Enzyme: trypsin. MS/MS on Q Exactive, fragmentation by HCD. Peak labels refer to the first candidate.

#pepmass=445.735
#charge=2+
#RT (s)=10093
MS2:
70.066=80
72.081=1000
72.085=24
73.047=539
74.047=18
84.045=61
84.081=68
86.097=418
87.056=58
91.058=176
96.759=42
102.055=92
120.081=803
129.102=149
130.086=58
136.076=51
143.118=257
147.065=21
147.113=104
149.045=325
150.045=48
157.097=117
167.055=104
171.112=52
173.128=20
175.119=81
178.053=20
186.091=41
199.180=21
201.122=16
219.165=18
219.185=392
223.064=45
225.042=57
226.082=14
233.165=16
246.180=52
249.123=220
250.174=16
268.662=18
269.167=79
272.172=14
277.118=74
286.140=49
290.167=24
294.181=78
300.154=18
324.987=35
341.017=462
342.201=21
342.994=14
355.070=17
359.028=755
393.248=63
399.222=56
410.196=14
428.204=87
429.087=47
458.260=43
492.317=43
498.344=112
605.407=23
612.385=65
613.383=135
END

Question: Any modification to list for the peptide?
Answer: No, none to report.

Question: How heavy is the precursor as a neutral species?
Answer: The calculation (m/z − 1.00728) × 2 returns 889.455 Da.

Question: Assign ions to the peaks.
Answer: 147.113 y1 +K; 246.180 y2 +V; 458.260 y4 +PD; 171.112 b2 +GL; 286.140 b3 +D; 129.102 y1-H2O; 130.086 y1-NH3; 143.118 a2; 70.066 immonium P; 72.081 immonium V; 84.081 immonium K-NH3; 86.097 immonium L/I; 120.081 immonium F

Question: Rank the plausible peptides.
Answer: GLDFPDVK
Conf.: 0.95

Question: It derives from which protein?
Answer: RNA helicase (TRIADDRAFT_51106, B3SBY3, Trichoplax adhaerens), residues 442 to 449.